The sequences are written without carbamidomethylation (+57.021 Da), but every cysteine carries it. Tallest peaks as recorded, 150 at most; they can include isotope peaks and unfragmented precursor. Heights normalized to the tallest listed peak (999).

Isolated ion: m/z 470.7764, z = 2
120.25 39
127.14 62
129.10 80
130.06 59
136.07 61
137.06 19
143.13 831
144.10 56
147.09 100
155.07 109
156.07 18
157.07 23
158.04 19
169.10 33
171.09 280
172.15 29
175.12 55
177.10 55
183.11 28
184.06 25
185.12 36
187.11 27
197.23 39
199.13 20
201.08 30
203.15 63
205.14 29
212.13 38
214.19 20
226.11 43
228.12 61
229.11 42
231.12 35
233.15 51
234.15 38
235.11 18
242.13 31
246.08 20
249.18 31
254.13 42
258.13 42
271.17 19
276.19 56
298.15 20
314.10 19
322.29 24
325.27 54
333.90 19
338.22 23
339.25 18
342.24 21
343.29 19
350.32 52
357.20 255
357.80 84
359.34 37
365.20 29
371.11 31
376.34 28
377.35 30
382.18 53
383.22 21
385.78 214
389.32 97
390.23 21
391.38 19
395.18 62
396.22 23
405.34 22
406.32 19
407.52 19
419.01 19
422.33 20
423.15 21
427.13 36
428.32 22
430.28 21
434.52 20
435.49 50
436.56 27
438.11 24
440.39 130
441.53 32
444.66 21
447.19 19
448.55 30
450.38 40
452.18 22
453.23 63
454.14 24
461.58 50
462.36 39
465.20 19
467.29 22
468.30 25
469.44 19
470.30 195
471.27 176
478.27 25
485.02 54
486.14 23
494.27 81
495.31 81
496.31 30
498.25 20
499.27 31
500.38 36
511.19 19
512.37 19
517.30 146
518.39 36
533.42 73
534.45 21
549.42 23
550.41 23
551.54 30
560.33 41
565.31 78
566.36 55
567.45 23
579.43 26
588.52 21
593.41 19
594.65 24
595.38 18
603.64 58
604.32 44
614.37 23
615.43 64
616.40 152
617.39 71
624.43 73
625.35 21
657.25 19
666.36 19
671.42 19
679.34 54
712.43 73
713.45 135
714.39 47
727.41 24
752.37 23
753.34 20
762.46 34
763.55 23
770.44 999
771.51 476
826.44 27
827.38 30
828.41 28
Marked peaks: 147.09 = y1 +K, 276.19 = y2 +E, 389.32 = y3 +I, 517.30 = y4 +Q, 616.40 = y5 +V, 713.45 = y6 +P, 357.20 = y6^2+, 770.44 = y7 +G, 385.78 = y7^2+, 171.09 = b2 +AV, 228.12 = b3 +G, 325.27 = b4 +P, 499.27 = y4-H2O, 143.13 = a2, 390.23 = y3 13C, 518.39 = y4 13C, 617.39 = y5 13C, 714.39 = y6 13C, 771.51 = y7 13C
Match: AVGPVQIEK
Match probability: 0.99
Modifications: none
Formula: C42H73N11O13
Precursor error: -0.7 ppm
Intensity explained: 45%
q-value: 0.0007
Order not fixed by the main ion series: A1-V2

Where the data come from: Proteins were digested with trypsin. Setup: Orbitrap Fusion, HCD. MS2 resolution: low (0.5 m/z tolerance).